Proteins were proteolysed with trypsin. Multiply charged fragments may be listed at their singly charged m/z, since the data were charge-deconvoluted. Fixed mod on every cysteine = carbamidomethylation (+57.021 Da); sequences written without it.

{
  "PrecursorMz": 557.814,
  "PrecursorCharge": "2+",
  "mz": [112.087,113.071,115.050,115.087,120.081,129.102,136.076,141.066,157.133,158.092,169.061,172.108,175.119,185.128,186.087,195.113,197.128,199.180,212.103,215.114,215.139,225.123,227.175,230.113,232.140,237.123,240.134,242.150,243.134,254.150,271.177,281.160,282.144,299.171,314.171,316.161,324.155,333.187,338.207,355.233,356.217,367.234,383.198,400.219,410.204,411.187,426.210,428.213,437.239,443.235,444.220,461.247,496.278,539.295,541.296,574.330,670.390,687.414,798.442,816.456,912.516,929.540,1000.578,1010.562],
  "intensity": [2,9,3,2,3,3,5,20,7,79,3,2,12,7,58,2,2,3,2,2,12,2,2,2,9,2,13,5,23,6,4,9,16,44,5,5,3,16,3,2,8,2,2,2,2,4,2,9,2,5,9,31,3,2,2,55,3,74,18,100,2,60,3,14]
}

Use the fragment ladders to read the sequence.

The precursor's neutral mass is 1113.613 Da, given m/z 557.814 and charge 2+.

The y ladder begins at 19.018 (water plus a proton) and is read from the C-terminus:
y1 175.119: +156.101 = R
y2 232.140: +57.021 = G
y3 333.187: +101.047 = T
y4 461.247: +128.060 = Q
y5 574.330: +113.083 = L/I
y6 687.414: +113.084 = L/I
y7 816.456: +129.042 = E
y8 929.540: +113.084 = L/I
y9 1000.578: +71.038 = A
Last y -> MH+ (whole peptide): 114.04 = N

Beginning at a proton (1.007), read the b ions from the N-terminus:
b2 186.087: +185.080 = tentatively A + N, or G + Q, order unknown
b3 299.171: +113.084 = L/I
b4 428.213: +129.042 = E
b5 541.296: +113.083 = L/I

NALELLQTGR is the matched peptide, and its calculated mass is 1113.614 Da. The steps do not tell L from I, so the letters chosen there are not shown by the ladders.

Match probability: 0.99
Interpreted peaks: 175.119: y1 +R | 232.140: y2 +G | 333.187: y3 +T | 461.247: y4 +Q | 574.330: y5 +L | 687.414: y6 +L | 816.456: y7 +E | 929.540: y8 +L | 1000.578: y9 +A | 186.087: b2 +NA | 299.171: b3 +L | 428.213: b4 +E | 541.296: b5 +L | 215.114: y2-17 | 316.161: y3-17 | 443.235: y4-18 | 444.220: y4-17 | 670.390: y6-17 | 798.442: y7-18 | 400.219: y7-17^2 | 912.516: y8-17 | 169.061: b2-17 | 281.160: b3-18 | 282.144: b3-17 | 410.204: b4-18 | 411.187: b4-17 | 158.092: a2 | 271.177: a3 | 157.133: int(AL-28) | 185.128: int(AL) | 199.180: int(LL-28) | 212.103: int(QT-18) | 215.139: int(LE-28) | 225.123: int(LE-18) | 227.175: int(LL) | 230.113: int(QT) | 242.150: int(LQ) | 243.134: int(LE) | 314.171: int(ALE) | 338.207: int(LEL-18) | 355.233: int(LLQ) | 356.217: int(LEL) | 112.087: imm(R-17)